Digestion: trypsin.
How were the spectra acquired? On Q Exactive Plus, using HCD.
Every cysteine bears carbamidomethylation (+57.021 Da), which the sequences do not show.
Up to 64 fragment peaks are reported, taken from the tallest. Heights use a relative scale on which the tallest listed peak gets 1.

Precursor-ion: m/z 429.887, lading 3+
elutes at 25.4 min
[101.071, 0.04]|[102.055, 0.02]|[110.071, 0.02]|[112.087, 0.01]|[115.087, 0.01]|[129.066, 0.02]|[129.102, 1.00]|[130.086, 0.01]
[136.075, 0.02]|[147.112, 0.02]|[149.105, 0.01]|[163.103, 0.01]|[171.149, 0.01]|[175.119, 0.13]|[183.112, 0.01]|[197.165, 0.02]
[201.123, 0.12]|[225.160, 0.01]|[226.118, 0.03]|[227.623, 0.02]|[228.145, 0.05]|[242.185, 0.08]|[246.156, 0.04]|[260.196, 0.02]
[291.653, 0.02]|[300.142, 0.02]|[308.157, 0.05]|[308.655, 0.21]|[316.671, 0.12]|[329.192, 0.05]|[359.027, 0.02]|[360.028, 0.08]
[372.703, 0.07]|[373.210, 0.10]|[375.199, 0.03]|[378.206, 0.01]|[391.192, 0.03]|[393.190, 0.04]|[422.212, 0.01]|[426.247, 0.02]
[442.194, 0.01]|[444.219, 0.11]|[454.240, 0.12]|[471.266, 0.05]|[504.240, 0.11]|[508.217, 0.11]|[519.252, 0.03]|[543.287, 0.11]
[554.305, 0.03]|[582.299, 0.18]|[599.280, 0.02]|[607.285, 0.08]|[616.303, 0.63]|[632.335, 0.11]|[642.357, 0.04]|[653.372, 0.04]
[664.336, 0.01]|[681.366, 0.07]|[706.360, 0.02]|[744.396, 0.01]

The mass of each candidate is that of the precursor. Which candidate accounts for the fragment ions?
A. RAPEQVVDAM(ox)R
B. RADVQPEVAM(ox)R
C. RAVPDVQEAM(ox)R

A; RAPEQVVDAM(ox)R. Matched ions (b and y): 12 for A, 3 for B and 3 for C.

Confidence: high, 99%
Ion assignments:
immonium Q	101.071
immonium E	102.055
immonium R-NH3	112.087
b3²⁺	163.103
y1	175.119
b4²⁺	227.623
b2	228.145
b5²⁺	291.653
y3-CH4SO	329.192
y3	393.190
a4	426.247
y4-CH4SO	444.219
b4	454.240
y4	508.217
y5-CH4SO	543.287
a5	554.305
b5	582.299
y5	607.285
y6-CH4SO	642.357
a6	653.372
b6-NH3	664.336
b6	681.366
y6	706.360